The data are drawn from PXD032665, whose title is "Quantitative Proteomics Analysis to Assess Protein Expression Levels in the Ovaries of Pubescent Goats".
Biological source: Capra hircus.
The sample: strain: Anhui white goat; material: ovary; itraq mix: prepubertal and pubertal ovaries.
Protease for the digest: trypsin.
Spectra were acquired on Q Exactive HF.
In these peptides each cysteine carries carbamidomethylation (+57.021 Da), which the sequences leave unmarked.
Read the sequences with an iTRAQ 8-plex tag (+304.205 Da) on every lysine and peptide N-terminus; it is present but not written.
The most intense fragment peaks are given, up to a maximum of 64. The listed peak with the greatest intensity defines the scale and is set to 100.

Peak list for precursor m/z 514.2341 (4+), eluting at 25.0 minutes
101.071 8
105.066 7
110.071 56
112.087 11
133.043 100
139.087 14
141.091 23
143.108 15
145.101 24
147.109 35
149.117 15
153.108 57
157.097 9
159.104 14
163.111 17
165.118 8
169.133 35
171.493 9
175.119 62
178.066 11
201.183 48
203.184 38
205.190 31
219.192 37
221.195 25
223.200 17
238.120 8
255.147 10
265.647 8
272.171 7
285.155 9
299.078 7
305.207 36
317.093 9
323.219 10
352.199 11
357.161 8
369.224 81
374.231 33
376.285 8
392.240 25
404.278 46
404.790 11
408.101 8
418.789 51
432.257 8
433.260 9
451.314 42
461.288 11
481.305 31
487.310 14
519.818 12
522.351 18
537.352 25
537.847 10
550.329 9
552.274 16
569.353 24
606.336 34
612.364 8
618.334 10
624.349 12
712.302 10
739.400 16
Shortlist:
- SCCSCCPVGCAK: fairly high
Error: -2.9 ppm | Bonds covered: 6 of 11 | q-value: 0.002 | Precursor neutral mass: 2052.907 Da | Order taken from the database: S4-V8, G9-C10
Assigned peaks:
133.043: imm C(cam)
305.207: cleaved tag
392.240: b1
451.314: y1
522.351: y2
552.274: b2
712.302: b3
739.400: y4